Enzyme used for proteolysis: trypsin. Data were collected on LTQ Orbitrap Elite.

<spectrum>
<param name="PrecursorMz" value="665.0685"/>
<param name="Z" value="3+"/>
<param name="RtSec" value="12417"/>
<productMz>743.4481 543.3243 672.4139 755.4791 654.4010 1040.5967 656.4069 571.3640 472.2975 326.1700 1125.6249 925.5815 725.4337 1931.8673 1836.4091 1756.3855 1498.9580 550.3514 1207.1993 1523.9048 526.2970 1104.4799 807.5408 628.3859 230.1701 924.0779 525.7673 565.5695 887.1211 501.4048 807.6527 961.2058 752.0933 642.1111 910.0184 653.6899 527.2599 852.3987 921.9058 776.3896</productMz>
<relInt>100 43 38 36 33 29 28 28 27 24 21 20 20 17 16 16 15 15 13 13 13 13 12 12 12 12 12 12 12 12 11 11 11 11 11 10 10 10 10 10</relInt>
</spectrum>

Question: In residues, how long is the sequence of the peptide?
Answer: A total of 17 residues.

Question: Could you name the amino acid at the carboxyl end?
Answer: R, that is, arginine.

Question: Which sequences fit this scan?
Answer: {"[TMT6plex]-ELVTAPLDGLVLPGITR": "near certain, 99%"}

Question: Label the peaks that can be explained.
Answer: whole tag at 230.17; internal PLD at 326.17; b2 at 472.30; y5-NH3 at 526.30; y5 at 543.32; b3 at 571.36; b4-H2O at 654.40; y6 at 656.41; b4 at 672.41; b5-H2O at 725.43; b5 at 743.45; y7 at 755.48; y9 at 925.58; y10 at 1040.60; b9 at 1125.62

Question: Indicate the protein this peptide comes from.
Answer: Branched-chain-amino-acid aminotransferase (MGAL_10B058119, A0A8B6BGF5), residues 281 to 297 (other genes whose proteins hold it: 1).

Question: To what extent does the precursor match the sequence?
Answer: From the calculated m/z, 665.0680, an error of +0.7 ppm follows.

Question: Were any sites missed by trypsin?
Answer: No site was missed.